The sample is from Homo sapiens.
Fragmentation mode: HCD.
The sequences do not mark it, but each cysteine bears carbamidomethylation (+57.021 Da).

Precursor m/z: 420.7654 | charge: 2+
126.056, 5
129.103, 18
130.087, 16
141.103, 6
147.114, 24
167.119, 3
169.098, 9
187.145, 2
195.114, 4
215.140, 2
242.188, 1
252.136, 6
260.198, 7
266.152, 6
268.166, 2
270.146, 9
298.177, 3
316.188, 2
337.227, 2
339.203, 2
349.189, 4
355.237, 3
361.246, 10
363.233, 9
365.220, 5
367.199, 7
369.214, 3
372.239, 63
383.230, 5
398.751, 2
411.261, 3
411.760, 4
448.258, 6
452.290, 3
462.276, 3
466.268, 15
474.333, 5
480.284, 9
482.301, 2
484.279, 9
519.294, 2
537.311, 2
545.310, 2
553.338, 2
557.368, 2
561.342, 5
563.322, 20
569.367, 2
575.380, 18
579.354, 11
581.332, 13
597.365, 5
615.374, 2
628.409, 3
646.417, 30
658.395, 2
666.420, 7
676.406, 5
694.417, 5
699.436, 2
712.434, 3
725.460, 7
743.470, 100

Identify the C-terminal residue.
K (lysine).

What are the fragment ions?
147.114 is y1+, 260.198 is y2+, 361.246 is y3+, 474.333 is y4+, 575.380 is y5+, 646.417 is y6+, 743.470 is y7+, 372.239 is y7++, 195.114 is b2+, 266.152 is b3+, 367.199 is b4+, 480.284 is b5+, 581.332 is b6+, 694.417 is b7+, 129.103 is y1-H2O+, 130.087 is y1-NH3+, 242.188 is y2-H2O+, 557.368 is y5-H2O+, 628.409 is y6-H2O+, 725.460 is y7-H2O+, 363.233 is y7-H2O++, 349.189 is b4-H2O+, 462.276 is b5-H2O+, 563.322 is b6-H2O+, 676.406 is b7-H2O+, 167.119 is a2+, 339.203 is a4+, 452.290 is a5+, 553.338 is a6+, 666.420 is a7+, 411.760 is prec-H2O++, 141.103 is PA-CO internal, 169.098 is PA internal, 187.145 is TL-CO internal, 215.140 is TL internal, 252.136 is PAT-H2O internal, 270.146 is PAT internal, 298.177 is TLT-H2O internal, 316.188 is TLT internal, 383.230 is PATL internal, 484.279 is PATLT internal, 597.365 is PATLTL internal

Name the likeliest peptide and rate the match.
PPATLTLK (firm, 99%)

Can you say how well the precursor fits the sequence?
The theoretical value, m/z 420.7631, yields a relative error of +5.5 ppm.

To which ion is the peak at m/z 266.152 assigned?
At m/z 266.152 the ion is b3+, which denotes the first 3 residues (PPA), charge 1+.

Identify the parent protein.
LYR motif-containing protein 2 (LYRM2, Q9NU23), residues 7 to 14.

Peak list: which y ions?
y1, y2, y3, y4, y5, y6 and y7.